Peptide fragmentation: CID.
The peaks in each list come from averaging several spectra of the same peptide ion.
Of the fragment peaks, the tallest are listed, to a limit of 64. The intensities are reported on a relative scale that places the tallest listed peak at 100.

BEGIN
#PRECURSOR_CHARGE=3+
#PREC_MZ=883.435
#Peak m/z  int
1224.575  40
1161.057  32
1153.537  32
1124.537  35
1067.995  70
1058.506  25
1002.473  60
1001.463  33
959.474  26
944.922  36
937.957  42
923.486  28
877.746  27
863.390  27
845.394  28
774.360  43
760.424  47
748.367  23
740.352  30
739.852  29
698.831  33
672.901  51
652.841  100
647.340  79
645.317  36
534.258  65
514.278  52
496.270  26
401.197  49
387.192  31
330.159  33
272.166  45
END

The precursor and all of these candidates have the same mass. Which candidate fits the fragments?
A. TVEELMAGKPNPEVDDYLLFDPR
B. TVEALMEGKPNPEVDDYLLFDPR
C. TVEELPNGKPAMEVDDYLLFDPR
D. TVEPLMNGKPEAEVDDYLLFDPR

Candidate B. Matched b and y ions per candidate: 19 for A, 25 for B, 14 for C and 14 for D.

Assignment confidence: 0.99
What each peak is:
y2 272.17
b3 330.16
y3 387.19
b4 401.20
b5-H2O 496.27
b5 514.28
y4 534.26
b6 645.32
y5 647.34
b13^2 698.83
y12^2 739.85
y12^2 isotope 740.35
b14^2 748.37
y6 760.42
b7 774.36
y14^2 845.39
b16^2 863.39
p-NH3^3 877.75
y7 923.49
y16^2 937.96
b17^2 944.92
b9 959.47
b18^2 1001.46
y17^2 1002.47
y18^2 1068.00
y19^2 1124.54
y9 1153.54
y21^2 1224.58